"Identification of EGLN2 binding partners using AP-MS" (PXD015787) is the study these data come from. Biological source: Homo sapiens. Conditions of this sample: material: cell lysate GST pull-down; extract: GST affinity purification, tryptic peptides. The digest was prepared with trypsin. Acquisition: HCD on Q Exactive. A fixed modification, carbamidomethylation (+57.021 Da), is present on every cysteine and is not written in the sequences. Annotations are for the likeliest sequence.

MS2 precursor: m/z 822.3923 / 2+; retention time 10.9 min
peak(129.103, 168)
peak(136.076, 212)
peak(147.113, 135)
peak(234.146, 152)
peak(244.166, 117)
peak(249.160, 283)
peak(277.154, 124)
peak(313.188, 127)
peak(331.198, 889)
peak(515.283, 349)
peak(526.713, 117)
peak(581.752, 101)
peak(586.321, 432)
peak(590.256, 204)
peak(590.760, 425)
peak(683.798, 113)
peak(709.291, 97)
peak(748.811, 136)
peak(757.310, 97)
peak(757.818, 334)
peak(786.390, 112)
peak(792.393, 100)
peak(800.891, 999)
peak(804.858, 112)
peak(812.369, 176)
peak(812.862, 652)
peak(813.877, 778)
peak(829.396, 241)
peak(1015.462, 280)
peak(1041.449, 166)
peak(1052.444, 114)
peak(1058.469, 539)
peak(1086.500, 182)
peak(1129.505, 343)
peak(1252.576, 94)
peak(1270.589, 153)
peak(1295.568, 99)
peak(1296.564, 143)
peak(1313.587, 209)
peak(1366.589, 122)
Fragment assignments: 147.113 is y1 +K | 234.146 is y2 +S | 331.198 is y3 +P | 515.283 is y5 +PS | 586.321 is y6 +A | 829.396 is b6 | 1058.469 is b9 +GGD | 1129.505 is b10 +A | 1313.587 is b12 +PS | 129.103 is y1-H2O | 313.188 is y3-H2O | 812.369 is b6-NH3 | 1041.449 is b9-NH3 | 1295.568 is b12-H2O | 1296.564 is b12-NH3 | 813.877 is parent-NH3++
First choice: RK[Carbamyl]WAEDGGDAPSPSK, 0.40 / none of these, 0.60
Measured neutral mass: 1642.770 Da